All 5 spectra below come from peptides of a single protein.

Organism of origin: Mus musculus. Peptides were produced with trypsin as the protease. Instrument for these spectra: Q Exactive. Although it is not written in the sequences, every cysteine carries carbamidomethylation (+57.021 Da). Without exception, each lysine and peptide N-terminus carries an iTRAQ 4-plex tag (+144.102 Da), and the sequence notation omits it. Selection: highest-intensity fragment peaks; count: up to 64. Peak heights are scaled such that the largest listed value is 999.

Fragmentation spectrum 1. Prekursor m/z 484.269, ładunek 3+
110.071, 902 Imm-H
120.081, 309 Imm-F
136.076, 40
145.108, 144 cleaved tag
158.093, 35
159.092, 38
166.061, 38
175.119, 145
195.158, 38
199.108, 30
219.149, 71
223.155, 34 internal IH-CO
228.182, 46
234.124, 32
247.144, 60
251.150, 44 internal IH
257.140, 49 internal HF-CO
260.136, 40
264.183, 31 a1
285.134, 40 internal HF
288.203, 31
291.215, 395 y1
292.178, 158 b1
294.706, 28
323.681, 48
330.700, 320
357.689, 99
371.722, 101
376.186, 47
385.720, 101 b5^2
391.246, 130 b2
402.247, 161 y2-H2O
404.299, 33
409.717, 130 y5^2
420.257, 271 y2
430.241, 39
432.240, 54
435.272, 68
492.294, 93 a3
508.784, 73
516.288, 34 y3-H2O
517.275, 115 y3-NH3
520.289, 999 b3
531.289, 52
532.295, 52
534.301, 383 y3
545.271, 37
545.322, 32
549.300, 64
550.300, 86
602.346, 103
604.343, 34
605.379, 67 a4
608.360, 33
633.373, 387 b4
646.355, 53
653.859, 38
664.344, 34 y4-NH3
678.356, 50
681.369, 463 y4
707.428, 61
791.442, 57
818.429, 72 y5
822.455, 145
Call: FVEIHFNEK (near certain)

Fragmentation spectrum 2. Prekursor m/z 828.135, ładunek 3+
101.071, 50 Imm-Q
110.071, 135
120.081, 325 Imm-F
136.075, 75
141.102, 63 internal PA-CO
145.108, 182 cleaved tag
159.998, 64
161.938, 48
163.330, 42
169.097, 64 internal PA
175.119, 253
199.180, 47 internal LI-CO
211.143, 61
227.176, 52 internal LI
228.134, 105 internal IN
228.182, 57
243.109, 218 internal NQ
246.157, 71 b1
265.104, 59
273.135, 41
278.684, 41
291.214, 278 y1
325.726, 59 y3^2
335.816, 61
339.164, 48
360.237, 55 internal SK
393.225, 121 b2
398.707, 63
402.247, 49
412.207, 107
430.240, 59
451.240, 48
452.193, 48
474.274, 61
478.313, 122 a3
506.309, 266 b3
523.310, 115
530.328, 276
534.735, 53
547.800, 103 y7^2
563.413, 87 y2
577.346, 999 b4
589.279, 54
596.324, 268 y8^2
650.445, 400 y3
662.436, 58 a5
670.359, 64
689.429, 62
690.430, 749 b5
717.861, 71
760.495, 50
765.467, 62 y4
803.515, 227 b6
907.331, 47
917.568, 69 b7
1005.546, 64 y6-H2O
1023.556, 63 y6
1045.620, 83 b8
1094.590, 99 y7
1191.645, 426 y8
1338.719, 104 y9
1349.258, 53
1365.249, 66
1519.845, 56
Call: TFLALINQVFPAEEDSKK (near certain)

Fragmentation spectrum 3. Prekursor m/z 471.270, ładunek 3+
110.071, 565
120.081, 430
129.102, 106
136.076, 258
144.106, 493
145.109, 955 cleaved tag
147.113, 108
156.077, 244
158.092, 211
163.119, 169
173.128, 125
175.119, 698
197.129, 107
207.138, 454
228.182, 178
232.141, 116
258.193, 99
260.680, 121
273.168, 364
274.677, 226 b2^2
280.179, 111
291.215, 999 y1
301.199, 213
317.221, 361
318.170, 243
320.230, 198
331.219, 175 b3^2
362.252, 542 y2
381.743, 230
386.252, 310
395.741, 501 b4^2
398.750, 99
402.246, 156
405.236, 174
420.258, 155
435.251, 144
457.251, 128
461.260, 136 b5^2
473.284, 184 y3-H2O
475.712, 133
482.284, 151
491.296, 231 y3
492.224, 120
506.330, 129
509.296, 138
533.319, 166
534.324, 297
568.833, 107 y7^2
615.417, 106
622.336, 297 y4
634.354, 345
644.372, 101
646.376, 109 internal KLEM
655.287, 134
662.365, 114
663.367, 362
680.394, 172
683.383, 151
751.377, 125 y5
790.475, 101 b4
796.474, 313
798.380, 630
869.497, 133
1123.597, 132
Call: MKLEMEAK (near certain)

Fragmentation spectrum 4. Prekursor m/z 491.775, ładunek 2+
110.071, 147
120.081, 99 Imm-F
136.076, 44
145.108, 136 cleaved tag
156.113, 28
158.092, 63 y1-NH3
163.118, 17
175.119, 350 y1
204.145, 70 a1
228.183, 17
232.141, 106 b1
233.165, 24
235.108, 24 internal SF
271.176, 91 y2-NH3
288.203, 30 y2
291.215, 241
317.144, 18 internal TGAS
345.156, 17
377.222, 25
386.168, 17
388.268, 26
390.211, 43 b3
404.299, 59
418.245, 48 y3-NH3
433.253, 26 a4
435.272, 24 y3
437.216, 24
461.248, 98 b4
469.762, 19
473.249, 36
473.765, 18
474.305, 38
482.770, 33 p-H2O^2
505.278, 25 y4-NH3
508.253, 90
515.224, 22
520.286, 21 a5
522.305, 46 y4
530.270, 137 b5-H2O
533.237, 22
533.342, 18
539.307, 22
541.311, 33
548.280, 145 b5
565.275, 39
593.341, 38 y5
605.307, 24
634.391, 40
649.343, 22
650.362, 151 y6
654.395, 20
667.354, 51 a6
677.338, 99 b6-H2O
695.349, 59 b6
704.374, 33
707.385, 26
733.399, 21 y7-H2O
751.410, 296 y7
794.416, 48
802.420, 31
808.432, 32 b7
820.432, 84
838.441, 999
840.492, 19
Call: STGASFIR (near certain)

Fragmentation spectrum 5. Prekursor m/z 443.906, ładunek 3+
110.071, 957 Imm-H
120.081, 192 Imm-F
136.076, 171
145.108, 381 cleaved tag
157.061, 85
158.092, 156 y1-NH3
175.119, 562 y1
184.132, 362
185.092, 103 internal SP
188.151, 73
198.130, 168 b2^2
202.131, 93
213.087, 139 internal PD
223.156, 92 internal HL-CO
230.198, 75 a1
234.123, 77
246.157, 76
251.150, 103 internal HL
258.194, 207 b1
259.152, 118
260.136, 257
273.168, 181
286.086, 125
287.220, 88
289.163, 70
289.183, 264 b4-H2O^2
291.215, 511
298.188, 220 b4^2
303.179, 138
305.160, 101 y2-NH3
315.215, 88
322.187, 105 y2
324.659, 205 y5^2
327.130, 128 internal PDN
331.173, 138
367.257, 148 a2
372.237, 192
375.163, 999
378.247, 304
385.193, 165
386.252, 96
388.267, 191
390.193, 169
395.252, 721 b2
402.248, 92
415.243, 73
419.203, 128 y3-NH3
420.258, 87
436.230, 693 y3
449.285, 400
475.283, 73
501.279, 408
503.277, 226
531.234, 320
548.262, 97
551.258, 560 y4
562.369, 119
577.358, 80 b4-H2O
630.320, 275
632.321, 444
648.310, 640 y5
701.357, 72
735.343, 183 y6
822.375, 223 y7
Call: LHLSSPDNFR (near certain)

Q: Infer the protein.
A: Unconventional myosin-VI (Myo6, Q64331).

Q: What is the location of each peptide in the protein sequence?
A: TFLALINQVFPAEEDSKK (40-57), FVEIHFNEK (209-217), LHLSSPDNFR (263-272), STGASFIR (660-667), MKLEMEAK (956-963).

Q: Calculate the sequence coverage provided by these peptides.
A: 53 of 1262 residues covered (4%).